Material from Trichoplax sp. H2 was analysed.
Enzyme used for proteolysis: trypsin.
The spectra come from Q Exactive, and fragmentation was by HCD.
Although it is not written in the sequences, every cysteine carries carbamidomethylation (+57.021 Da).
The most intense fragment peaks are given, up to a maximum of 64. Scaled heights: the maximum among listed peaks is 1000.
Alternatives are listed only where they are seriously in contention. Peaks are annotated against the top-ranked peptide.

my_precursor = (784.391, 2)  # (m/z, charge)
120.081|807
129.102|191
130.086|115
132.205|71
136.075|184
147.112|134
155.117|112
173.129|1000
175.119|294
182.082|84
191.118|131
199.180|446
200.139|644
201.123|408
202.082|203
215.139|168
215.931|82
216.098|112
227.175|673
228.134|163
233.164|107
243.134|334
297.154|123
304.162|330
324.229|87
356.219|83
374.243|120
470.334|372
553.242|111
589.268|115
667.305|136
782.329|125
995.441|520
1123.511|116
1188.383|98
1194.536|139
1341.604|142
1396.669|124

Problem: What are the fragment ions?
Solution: 175.12 y1; 304.16 y2; 667.31 y5; 782.33 y6; 995.44 y9; 1194.54 y11; 1341.60 y12; 227.18 b2; 374.24 b3; 199.18 a2; 120.08 immonium F

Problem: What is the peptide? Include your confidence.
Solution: LIFAQGGVDFTDER
Assignment confidence: very high, 99%
Alternative assignments: none

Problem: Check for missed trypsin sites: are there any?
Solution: There are none.

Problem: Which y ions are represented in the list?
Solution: y1, y2, y5, y6, y9, y11 and y12.

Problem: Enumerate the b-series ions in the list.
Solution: b2 and b3.